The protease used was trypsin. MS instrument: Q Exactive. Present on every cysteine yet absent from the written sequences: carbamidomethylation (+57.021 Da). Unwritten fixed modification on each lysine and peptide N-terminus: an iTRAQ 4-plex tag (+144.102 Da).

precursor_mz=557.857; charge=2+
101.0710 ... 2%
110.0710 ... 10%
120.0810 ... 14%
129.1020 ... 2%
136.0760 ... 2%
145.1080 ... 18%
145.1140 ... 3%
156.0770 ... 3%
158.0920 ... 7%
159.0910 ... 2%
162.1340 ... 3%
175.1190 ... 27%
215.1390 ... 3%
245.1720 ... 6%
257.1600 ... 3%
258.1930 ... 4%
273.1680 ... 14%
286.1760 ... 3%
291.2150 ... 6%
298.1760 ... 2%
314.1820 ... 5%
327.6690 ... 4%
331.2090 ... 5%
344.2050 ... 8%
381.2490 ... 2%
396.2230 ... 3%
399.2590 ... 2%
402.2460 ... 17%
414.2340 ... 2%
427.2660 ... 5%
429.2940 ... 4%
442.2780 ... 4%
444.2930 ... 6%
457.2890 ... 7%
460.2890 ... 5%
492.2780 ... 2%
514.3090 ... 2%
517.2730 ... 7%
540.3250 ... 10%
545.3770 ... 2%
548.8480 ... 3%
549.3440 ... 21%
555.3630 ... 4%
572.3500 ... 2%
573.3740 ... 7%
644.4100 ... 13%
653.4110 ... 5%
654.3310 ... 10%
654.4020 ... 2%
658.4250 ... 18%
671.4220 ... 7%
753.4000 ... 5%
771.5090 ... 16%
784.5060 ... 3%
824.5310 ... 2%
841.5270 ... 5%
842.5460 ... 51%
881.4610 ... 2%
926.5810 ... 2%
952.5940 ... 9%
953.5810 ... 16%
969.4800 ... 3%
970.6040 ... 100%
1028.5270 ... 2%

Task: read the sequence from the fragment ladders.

From precursor m/z 557.857 and charge 2+, the neutral mass comes to 1113.699 Da.

y ladder, read from the C-terminal end, beginning with water plus a proton (19.018):
y1 175.1190: +156.1012 = R
y? 331.2090: +156.0900 = a gap, perhaps R, or G + V
y? 444.2930: +113.0840 = L/I
y? 658.4250: +214.1320 = a gap, perhaps L/I + T
y? 771.5090: +113.0840 = L/I
y? 842.5460: +71.0370 = A
Mass difference, last y ion to MH+: 272.16 = Q with the terminal +144.10

b series, read from the N-terminus, beginning at a proton (1.007):
b1 273.1680: +272.1607 = Q with the terminal +144.10
b2 344.2050: +71.0370 = A
b3 457.2890: +113.0840 = L/I
b5 671.4220: +214.1330 = a gap, perhaps L/I + T
b6 784.5060: +113.0840 = L/I
b7 841.5270: +57.0210 = G
MH+ less water exceeds the last b ion by 255.17, corresponding to a gap, perhaps R + V

b 841.5270 plus y 175.1190 differs from the neutral mass plus two protons by 99.07 = V

These singly charged ions give only part of the sequence: QAL[gap 214.1330]LGVR. Any L could be I.

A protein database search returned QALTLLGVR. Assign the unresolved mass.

214.1330 Da is TL, whose residues add up to 214.132.
Total: 1113.699 Da calculated, 1113.699 Da from the precursor.

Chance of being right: 99%
Explained peaks:
* 101.0710 = imm(Q)
* 145.1080 = cleaved tag
* 158.0920 = y1-NH3
* 175.1190 = y1
* 215.1390 = LT internal
* 245.1720 = a1
* 257.1600 = y2-NH3
* 273.1680 = b1
* 286.1760 = ALT internal
* 314.1820 = y3-NH3
* 331.2090 = y3
* 344.2050 = b2
* 399.2590 = ALTL internal
* 427.2660 = y4-NH3
* 429.2940 = a3
* 444.2930 = y4
* 457.2890 = b3
* 540.3250 = b4-H2O
* 548.8480 = precursor-H2O++
* 549.3440 = precursor-NH3++
* 653.4110 = b5-H2O
* 658.4250 = y6
* 671.4220 = b5
* 771.5090 = y7
* 784.5060 = b6
* 824.5310 = y8-H2O
* 841.5270 = b7
* 842.5460 = y8